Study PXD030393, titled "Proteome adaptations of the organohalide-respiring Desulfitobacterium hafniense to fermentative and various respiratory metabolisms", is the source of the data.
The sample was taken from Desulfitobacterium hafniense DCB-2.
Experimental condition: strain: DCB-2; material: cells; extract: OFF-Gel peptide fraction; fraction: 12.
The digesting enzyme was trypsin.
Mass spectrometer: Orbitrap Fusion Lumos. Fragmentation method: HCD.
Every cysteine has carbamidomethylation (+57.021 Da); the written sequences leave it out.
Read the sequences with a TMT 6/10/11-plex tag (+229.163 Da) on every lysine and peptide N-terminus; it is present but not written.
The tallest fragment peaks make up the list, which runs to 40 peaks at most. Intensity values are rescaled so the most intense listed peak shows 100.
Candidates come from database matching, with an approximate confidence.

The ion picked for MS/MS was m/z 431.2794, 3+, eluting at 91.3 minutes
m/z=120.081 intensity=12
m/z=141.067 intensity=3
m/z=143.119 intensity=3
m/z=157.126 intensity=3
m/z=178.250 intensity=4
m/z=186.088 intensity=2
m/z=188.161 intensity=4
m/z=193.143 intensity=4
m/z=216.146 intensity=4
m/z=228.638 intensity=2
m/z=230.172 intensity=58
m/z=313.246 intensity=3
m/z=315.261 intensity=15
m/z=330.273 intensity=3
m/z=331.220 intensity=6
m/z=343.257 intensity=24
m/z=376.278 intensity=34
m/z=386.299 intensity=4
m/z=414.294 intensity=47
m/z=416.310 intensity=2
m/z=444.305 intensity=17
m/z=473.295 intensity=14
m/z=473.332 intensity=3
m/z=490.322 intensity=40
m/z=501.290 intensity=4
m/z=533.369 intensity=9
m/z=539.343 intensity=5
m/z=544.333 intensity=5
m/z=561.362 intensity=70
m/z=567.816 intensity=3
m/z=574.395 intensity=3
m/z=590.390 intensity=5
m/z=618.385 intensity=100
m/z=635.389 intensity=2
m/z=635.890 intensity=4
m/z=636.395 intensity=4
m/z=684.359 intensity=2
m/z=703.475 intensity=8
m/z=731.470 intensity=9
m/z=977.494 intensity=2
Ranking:
* IAFGIANK: secure
Modifications: only the fixed ones
Elemental formula: C55[13C]8H104N12[15N]2O14
Error: +7.6 ppm
Explained intensity: 83%
Bonds covered: 7 of 7
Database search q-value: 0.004
Precursor neutral mass: 1290.816 Da
Cleavage: one end was not made by the enzyme
Order taken from the database: none
Assigned peaks:
m/z=120.081 intensity=12 id=immonium F
m/z=141.067 intensity=3 id=unknown
m/z=143.119 intensity=3 id=unknown
m/z=157.126 intensity=3 id=unknown
m/z=178.250 intensity=4 id=unknown
m/z=186.088 intensity=2 id=internal AN
m/z=188.161 intensity=4 id=unknown
m/z=193.143 intensity=4 id=unknown
m/z=216.146 intensity=4 id=unknown
m/z=228.638 intensity=2 id=unknown
m/z=230.172 intensity=58 id=tag ion
m/z=313.246 intensity=3 id=unknown
m/z=315.261 intensity=15 id=a1
m/z=330.273 intensity=3 id=unknown
m/z=331.220 intensity=6 id=unknown
m/z=343.257 intensity=24 id=b1
m/z=376.278 intensity=34 id=y1
m/z=386.299 intensity=4 id=a2
m/z=414.294 intensity=47 id=b2
m/z=416.310 intensity=2 id=unknown
m/z=444.305 intensity=17 id=unknown
m/z=473.295 intensity=14 id=y2-NH3
m/z=473.332 intensity=3 id=unknown
m/z=490.322 intensity=40 id=y2
m/z=501.290 intensity=4 id=unknown
m/z=533.369 intensity=9 id=a3
m/z=539.343 intensity=5 id=unknown
m/z=544.333 intensity=5 id=y3-NH3
m/z=561.362 intensity=70 id=b3
m/z=567.816 intensity=3 id=unknown
m/z=574.395 intensity=3 id=unknown
m/z=590.390 intensity=5 id=a4
m/z=618.385 intensity=100 id=b4
m/z=635.389 intensity=2 id=unknown
m/z=635.890 intensity=4 id=unknown
m/z=636.395 intensity=4 id=unknown
m/z=684.359 intensity=2 id=unknown
m/z=703.475 intensity=8 id=a5
m/z=731.470 intensity=9 id=b5
m/z=977.494 intensity=2 id=unknown